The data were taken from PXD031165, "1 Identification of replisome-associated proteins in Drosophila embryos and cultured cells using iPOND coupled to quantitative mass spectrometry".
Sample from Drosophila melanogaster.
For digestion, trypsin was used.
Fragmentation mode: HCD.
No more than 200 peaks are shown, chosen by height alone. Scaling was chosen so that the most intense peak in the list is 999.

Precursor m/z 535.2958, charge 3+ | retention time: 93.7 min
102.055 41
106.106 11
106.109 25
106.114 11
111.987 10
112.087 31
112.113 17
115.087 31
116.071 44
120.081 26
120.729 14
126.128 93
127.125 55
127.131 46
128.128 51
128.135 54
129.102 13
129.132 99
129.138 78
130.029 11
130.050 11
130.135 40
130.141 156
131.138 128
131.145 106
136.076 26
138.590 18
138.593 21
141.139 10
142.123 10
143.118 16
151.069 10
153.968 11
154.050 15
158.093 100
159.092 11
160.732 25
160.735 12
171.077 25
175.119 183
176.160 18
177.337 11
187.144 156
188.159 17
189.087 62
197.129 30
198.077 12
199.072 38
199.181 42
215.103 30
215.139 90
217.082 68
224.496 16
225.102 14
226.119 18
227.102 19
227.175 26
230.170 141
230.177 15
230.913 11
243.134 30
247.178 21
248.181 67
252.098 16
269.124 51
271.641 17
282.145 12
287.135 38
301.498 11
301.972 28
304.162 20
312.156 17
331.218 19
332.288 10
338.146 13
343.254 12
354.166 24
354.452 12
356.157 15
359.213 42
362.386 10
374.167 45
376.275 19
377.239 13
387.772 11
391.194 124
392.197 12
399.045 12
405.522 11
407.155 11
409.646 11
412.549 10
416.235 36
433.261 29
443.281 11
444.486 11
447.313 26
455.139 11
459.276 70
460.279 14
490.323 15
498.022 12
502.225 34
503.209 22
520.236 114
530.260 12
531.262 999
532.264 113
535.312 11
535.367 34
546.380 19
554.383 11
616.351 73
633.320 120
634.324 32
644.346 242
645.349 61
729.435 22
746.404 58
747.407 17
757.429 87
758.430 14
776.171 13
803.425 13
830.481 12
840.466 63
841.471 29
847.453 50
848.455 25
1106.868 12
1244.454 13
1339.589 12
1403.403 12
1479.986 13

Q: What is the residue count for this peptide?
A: 12 amino acid residues.

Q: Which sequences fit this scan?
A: [TMT6plex]-EGDILTLLESER (99%)

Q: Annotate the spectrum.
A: 175.119 is y1 | 304.162 is y2 | 391.194 is y3 | 520.236 is y4 | 633.320 is y5 | 746.404 is y6 | 847.453 is y7 | 359.213 is b1 | 416.235 is b2 | 531.262 is b3 | 644.346 is b4 | 757.429 is b5 | 158.093 is y1-NH3 | 287.135 is y2-NH3 | 374.167 is y3-NH3 | 502.225 is y4-H2O | 503.209 is y4-NH3 | 840.466 is b6-H2O | 331.218 is a1 | 616.351 is a4 | 729.435 is a5 | 187.144 is int. LT-CO | 189.087 is int. ES-CO | 197.129 is int. LT-H2O | 199.072 is int. ES-H2O | 199.181 is int. IL-CO | 215.139 is int. LT | 217.082 is int. ES | 227.175 is int. IL | 243.134 is int. LE | 102.055 is E immonium | 112.087 is R-NH3 immonium | 230.170 is whole tag | 126.128 is tag reporter | 127.125 is tag reporter | 127.131 is tag reporter | 128.128 is tag reporter | 128.135 is tag reporter | 129.132 is tag reporter | 129.138 is tag reporter | 130.135 is tag reporter | 130.141 is tag reporter | 131.138 is tag reporter | 131.145 is tag reporter | 392.197 is y3+i | 532.264 is b3+i | 634.324 is y5+i | 645.349 is b4+i | 747.407 is y6+i | 758.430 is b5+i | 841.471 is b6-H2O+i | 848.455 is y7+i

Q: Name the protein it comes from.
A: Small ribosomal subunit protein eS28 (RpS28b, Q9W334), residues 48 to 59.

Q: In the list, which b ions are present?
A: b1, b2, b3, b4 and b5.